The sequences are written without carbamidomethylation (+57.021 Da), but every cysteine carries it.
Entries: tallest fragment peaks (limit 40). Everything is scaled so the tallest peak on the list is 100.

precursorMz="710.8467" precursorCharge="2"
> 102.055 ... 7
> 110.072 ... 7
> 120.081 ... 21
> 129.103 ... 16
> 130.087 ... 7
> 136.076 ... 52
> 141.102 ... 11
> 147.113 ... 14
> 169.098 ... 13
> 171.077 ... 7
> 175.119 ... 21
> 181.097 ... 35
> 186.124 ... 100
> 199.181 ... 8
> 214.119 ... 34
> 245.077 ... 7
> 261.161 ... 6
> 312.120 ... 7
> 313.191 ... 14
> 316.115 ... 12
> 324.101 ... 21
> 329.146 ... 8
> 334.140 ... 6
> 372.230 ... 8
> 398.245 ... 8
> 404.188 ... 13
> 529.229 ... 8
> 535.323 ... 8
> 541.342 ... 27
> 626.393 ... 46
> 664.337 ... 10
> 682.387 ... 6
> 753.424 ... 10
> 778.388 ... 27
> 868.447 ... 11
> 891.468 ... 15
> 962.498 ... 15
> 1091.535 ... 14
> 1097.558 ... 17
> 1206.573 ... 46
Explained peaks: y1 +K = 147.113, y4 +FQI = 535.323, y5 +F = 682.387, y6 +A = 753.424, y7 +D = 868.447, y9 +TQ = 1097.558, b2 +YC = 324.101, y1-H2O = 129.103, y1-NH3 = 130.087, internal DAF = 334.140, immonium F = 120.081, immonium Y = 136.076
Top candidate: YCTQDAFFQIK
Estimated probability: 90%
PTMs: only the fixed ones; Calculated monoisotopic mass: 1419.6493 Da; Intensity explained: 26%; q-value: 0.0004; Protein: Delta(3,5)-Delta(2,4)-dienoyl-CoA isomerase, mitochondrial (Ech1, O35459); Protein positions: 185-195; Taxon: Mus musculus; Measured neutral mass: 1419.679 Da
Probably co-isolated: NVDEAINFINDR/2 at m/z 710.35, with y1 = 175.119, b2 = 214.119, b3 = 329.146, y3 = 404.188, y5 = 664.337, y7 = 891.468, y8 = 962.498, y10 = 1206.573

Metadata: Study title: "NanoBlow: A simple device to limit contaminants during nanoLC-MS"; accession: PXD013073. The sample is from Mus musculus. Experimental condition: material: brain tryptic digest; dose: 100 ng peptide injected. Proteins were digested with trypsin. The measurements used Q Exactive as the mass spectrometer and HCD for fragmentation.